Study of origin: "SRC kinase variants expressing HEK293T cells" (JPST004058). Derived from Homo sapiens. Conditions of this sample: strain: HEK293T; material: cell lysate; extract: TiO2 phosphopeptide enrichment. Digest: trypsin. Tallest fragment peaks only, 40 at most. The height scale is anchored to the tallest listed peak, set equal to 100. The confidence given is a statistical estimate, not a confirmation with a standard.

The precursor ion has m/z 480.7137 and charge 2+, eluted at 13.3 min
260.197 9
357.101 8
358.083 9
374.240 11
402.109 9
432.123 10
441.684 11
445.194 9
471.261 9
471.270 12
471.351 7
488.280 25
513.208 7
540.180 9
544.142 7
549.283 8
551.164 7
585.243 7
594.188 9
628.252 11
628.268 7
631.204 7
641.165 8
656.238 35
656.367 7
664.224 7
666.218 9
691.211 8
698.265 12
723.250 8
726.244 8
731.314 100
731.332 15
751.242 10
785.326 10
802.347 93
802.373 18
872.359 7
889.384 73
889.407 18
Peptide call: ASAY(ph)NNLK
Confidence in the match: almost certain, 99%
Formula: C38H62N11O16P; Bond coverage: 6 of 7; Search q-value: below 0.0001; Measured neutral mass: 959.413 Da
Ions assigned:
260.197 9 y2
357.101 8 unassigned
358.083 9 internal Y(ph)N
374.240 11 y3
402.109 9 internal SAY(ph)
432.123 10 unassigned
441.684 11 unassigned
445.194 9 y7 2+
471.261 9 y4-NH3
471.270 12 unassigned
471.351 7 unassigned
488.280 25 y4
513.208 7 unassigned
540.180 9 unassigned
544.142 7 unassigned
549.283 8 unassigned
551.164 7 unassigned
585.243 7 unassigned
594.188 9 unassigned
628.252 11 unassigned
628.268 7 unassigned
631.204 7 unassigned
641.165 8 unassigned
656.238 35 unassigned
656.367 7 unassigned
664.224 7 unassigned
666.218 9 unassigned
691.211 8 unassigned
698.265 12 unassigned
723.250 8 unassigned
726.244 8 unassigned
731.314 100 y5
731.332 15 unassigned
751.242 10 unassigned
785.326 10 y6-NH3
802.347 93 y6
802.373 18 unassigned
872.359 7 y7-NH3
889.384 73 y7
889.407 18 unassigned